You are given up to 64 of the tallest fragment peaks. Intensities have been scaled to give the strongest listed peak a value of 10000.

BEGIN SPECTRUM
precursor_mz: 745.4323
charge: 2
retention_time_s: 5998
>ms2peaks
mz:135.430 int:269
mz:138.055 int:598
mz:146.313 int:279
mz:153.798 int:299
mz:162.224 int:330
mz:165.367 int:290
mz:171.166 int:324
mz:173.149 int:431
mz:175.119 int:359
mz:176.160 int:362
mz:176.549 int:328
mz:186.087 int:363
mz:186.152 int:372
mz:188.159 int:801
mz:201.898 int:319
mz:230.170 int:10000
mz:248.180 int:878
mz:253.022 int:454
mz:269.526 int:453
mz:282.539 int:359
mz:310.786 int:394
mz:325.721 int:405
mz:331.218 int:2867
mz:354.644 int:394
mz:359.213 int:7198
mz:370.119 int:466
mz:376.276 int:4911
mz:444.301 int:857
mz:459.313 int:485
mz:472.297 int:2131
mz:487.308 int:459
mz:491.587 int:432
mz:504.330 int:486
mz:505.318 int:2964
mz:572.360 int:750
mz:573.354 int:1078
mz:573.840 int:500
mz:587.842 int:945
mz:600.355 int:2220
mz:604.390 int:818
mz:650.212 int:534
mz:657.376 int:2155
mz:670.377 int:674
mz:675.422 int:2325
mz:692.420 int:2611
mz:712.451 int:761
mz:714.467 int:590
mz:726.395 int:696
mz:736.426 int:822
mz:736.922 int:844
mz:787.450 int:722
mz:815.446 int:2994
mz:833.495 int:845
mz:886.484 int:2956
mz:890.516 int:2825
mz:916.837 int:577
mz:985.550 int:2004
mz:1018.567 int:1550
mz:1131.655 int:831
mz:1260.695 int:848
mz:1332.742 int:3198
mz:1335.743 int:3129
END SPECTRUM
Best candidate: [+229.1629]-ELQGSAAVEK[+229.1629]
Chance of being right: 99%
Modifications: a TMT 6/10/11-plex tag on the N-terminus and a TMT 6/10/11-plex tag on K10
Theoretical neutral mass: 1488.8554 Da
Intensity explained: 69%
Cleavages seen: 8 of 9
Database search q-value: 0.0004
Protein match: Monoacylglycerol lipase ABHD6 (ABHD6, Q9BV23)
Position in protein: 190-199
Protein's organism: Homo sapiens
Interpreted peaks: 186.087 [int(QG)] | 230.170 [tag ion] | 331.218 [a1] | 359.213 [b1] | 376.276 [y1] | 444.301 [a2] | 472.297 [b2] | 487.308 [y2-H2O] | 505.318 [y2] | 572.360 [a3] | 600.355 [b3] | 604.390 [y3] | 657.376 [b4] | 675.422 [y4] | 726.395 [b5-H2O] | 736.426 [parent-H2O++] | 736.922 [parent-NH3++] | 787.450 [a6] | 815.446 [b6] | 833.495 [y6] | 886.484 [b7] | 890.516 [y7] | 985.550 [b8] | 1018.567 [y8] | 1131.655 [y9]

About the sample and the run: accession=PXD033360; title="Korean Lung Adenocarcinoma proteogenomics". Species sampled: Homo sapiens. Experimental condition: material: lung tissue; clinical group: never-smoker lung adenocarcinoma without EGFR or ALK alteration; extract: tryptic peptides, high-pH reversed-phase fraction, global proteome; fraction: 6. The proteins were cleaved with trypsin. Note that the data were acquired on Q Exactive with HCD fragmentation.